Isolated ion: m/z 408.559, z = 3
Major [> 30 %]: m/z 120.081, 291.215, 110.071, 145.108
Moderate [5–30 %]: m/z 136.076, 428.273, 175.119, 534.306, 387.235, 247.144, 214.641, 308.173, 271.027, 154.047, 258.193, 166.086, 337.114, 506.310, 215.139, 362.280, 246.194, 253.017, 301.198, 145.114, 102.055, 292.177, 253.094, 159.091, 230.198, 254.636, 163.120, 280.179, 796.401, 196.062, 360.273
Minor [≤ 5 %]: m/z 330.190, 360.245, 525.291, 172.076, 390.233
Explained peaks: y1 = 291.22; y2 = 428.27; y2^2 = 214.64; b1 = 258.19; b2 = 387.24; b3 = 534.31; b5 = 796.40; y3-H2O = 525.29; a1 = 230.20; a3 = 506.31; int DH = 253.09; imm E = 102.06; imm H = 110.07; imm F = 120.08; cleaved tag = 145.11
Suggested sequence: (itraq4)-LEFFDHK(itraq4) (strong)
Modified residues: an iTRAQ 4-plex tag on the N-terminus and an iTRAQ 4-plex tag on K7
Elemental formula: C53[13C]6H86N12[15N]2O14
Monoisotopic mass: 1222.6590 Da
Matched intensity: 62%
Measured neutral mass: 1222.655 Da
Residues whose order the peaks leave open: F4-D5

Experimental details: Sample species: Mus musculus. Experimental condition: material: sperm; itraq mix: Cmtm4 knockout and wild type. Protease for the digest: trypsin. MS used: Q Exactive.